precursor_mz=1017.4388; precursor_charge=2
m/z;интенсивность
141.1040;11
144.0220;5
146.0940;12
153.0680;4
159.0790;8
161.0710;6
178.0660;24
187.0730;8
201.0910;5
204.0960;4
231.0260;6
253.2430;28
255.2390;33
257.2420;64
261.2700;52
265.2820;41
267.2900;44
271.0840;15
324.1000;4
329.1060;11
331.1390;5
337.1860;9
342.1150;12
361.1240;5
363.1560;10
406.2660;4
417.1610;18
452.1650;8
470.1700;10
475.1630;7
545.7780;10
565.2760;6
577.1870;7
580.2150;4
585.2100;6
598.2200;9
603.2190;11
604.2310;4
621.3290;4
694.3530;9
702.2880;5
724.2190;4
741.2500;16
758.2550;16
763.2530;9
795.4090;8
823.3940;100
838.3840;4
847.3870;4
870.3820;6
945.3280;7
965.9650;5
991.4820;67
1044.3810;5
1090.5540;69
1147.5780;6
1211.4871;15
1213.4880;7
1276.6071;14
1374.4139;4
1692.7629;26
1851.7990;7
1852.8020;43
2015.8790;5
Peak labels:
342.1150  y2 +C(+57.02)Y
470.1700  y3 +Q
598.2200  y4 +Q
758.2550  y5 +C(+57.02)
1211.4871  y10
406.2660  b1 +(+304.21)-T
694.3530  b3 +C(+57.02)Q
823.3940  b4 +E
991.4820  b6 +PA
1090.5540  b7 +V
1147.5780  b8 +G
1276.6071  b9 +E
1692.7629  b12 +C(+57.02)QQ
1852.8020  b13 +C(+57.02)
324.1000  y2-H2O
580.2150  y4-H2O
187.0730  internal GE
475.1630  internal GEC(+57.02)Q
577.1870  internal C(+57.02)QQC(+57.02)
Assignment: (+304.21)-TC(+57.02)QEPAVGEC(+57.02)QQC(+57.02)Y (secure)
Elemental formula: C76[13C]7H129N21[15N]2O30S3
Monoisotopic mass: 2032.8613 Da
Precursor error: +0.8 ppm
Bond coverage: 11 of 13
Protein: E3 ubiquitin-protein ligase TM129 isoform X1 (Tmem129, G3HK79)
Residues: 300-313
Species: Cricetulus griseus
Precursor neutral mass: 2032.863 Da
Cleavage: one end was not made by the enzyme
Residues whose order the peaks leave open: C2-Q3, P5-A6

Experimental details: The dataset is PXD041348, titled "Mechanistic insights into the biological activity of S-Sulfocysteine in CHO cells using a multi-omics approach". Sample species: Cricetulus griseus. Conditions of this sample: run type: fraction series; strain: CHO-K1 GS; material: cells; extract: tryptic peptides, high pH reversed-phase fraction; fraction: fraction 1. The protease here was trypsin. The measurements were made on timsTOF Pro.